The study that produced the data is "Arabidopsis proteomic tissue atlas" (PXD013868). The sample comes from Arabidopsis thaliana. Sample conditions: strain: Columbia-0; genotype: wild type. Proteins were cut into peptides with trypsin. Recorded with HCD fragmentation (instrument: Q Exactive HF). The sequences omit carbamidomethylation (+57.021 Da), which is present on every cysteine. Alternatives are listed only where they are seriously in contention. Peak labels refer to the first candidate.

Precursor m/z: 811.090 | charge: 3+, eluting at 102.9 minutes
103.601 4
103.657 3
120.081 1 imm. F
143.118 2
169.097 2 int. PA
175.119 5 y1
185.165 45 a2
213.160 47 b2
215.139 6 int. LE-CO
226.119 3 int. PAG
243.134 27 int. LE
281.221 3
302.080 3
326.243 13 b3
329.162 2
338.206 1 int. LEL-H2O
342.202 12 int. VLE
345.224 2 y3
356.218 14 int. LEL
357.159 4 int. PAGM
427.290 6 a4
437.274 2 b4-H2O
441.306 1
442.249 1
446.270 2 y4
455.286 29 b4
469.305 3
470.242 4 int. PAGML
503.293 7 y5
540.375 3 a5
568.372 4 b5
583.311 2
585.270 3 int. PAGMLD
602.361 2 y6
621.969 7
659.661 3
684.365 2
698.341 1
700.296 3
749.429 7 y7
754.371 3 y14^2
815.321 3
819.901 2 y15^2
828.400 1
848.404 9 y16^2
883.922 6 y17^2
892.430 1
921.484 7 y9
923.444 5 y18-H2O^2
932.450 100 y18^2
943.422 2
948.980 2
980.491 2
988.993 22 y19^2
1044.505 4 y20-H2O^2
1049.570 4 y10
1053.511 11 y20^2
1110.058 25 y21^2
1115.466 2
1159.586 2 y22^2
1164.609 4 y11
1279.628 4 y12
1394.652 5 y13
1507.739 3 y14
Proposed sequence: IVLELPAGMLDDDKGDFVGTAVR
Probability correct: 99%
Matched intensity: 89%
Bonds covered: 20 of 22
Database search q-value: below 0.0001
Precursor neutral mass: 2430.248 Da